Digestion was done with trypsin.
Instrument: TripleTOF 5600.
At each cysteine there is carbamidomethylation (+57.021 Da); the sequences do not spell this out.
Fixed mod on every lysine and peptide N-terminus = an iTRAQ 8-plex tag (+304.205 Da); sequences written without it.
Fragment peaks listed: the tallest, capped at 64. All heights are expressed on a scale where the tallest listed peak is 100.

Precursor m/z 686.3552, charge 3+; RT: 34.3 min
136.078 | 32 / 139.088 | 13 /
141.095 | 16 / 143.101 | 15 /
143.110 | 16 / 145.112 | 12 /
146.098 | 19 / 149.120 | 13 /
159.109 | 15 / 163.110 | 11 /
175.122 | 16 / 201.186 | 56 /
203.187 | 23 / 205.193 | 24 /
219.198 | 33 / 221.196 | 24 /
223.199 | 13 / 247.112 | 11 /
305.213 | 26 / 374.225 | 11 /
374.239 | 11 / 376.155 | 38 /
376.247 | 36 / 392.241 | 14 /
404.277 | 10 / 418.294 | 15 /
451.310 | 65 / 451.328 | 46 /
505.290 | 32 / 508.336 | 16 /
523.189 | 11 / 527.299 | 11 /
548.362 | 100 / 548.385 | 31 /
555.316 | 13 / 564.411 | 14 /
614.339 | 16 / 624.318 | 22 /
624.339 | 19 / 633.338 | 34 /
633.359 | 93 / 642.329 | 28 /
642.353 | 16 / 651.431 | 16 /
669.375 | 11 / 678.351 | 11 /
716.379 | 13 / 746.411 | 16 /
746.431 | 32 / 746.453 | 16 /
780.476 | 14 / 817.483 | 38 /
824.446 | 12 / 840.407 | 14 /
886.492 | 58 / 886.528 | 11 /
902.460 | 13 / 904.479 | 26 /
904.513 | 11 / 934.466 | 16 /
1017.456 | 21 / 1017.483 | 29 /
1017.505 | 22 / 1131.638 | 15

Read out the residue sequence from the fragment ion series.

The precursor appears at m/z 686.3552 with charge 3+; its neutral mass is 2056.044 Da.

y-ion ladder, read starting at the C-terminus, from H2O plus a proton (19.018):
y1 451.310: +432.292 = K(+304.21)
y2 564.411: +113.101 = L/I
y3 651.431: +87.020 = S
y4 780.476: +129.045 = E
From the last y ion to the whole peptide (MH+): 1276.58 = a stretch that the mass alone does not identify

b series from the N-terminal end, starting value H+ (1.007):
b1 392.241: +391.234 = S with the terminal +304.21
b2 555.316: +163.075 = Y
b3 642.329: +87.013 = S
b5 902.460: +260.131 = perhaps L/I + M(+15.99), or P + Y (order unknown)
b6 1017.483: +115.023 = D

Given the precursor mass, the b ion at 1017.483 and the y ion at 780.476 break bonds that are 260.10 apart: perhaps E + M, or P + Y (order unknown)

These singly charged ions give only part of the sequence: SYS{260.131}D{260.10}ESLK. Each L may be isoleucine.

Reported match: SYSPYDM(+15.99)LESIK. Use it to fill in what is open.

- PY: calculated 260.116, observed 260.131
- M(+15.99)L: calculated 260.119, observed 260.10
Its calculated mass is 2056.065 Da, and the precursor gives 2056.044.

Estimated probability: 99%
Identified fragments: {"451.310": "y1", "136.078": "immonium Y", "1017.483": "b6", "642.329": "b3", "305.213": "tag ion", "624.339": "b3-H2O", "651.431": "y3", "614.339": "a3", "780.476": "y4", "392.241": "b1", "564.411": "y2", "555.316": "b2", "902.460": "b5"}